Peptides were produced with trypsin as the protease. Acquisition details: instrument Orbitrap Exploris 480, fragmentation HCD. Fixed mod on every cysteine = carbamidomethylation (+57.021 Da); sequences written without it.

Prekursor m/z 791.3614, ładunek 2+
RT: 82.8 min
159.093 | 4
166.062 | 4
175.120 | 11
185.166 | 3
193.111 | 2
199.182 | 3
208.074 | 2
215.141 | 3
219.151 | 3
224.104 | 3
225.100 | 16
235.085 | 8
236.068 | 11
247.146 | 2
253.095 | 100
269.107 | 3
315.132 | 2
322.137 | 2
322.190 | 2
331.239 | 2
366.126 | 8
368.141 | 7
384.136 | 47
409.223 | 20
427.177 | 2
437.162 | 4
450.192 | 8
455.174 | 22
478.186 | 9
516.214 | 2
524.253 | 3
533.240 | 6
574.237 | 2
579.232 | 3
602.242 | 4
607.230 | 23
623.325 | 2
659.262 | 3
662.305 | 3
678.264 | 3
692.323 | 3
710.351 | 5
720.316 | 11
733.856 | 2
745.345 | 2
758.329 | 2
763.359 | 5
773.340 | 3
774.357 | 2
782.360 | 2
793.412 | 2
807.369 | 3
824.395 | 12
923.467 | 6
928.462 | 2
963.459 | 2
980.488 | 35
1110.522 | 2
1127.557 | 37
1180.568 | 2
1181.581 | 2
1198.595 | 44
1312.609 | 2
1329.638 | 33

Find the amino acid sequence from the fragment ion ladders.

With a charge of 2+, the precursor at m/z 791.3614 amounts to 1580.708 Da as a neutral molecule.

y ladder, starting at 19.018 for water plus a proton, read from the C-terminus:
y1 175.120: +156.102 = R
y2 322.190: +147.070 = F
y3 409.223: +87.033 = S
y4 524.253: +115.030 = D
y5 623.325: +99.072 = V
y6 710.351: +87.026 = S
y7 824.395: +114.044 = N
y8 923.467: +99.072 = V
y9 980.488: +57.021 = G
y10 1127.557: +147.069 = F
y11 1198.595: +71.038 = A
y12 1329.638: +131.043 = M
MH+ - last y ion: 252.08 = maybe D + H; order not shown

b series | from N-terminus | start H+ (1.007):
b2 253.095: +252.088 = maybe D + H; order not shown
b3 384.136: +131.041 = M
b4 455.174: +71.038 = A
b5 602.242: +147.068 = F
b6 659.262: +57.020 = G
b7 758.329: +99.067 = V

Partial sequence: [252.088 Da]MAFGVNSVDSFR.

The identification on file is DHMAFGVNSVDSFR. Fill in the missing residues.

252.088 = DH (calculated 252.086)
The peptide's calculated mass is 1580.704 Da.

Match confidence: almost certain
What each peak is:
175.120  y1
225.100  a2
235.085  b2-H2O
253.095  b2
269.107  int. HM
322.190  y2
366.126  b3-H2O
384.136  b3
409.223  y3
427.177  a4
437.162  b4-H2O
455.174  b4
524.253  y4
602.242  b5
623.325  y5
659.262  b6
710.351  y6
733.856  y13++
758.329  b7
782.360  precursor-H2O++
807.369  y7-NH3
824.395  y7
923.467  y8
963.459  y9-NH3
980.488  y9
1110.522  y10-NH3
1127.557  y10
1198.595  y11
1312.609  y12-NH3
1329.638  y12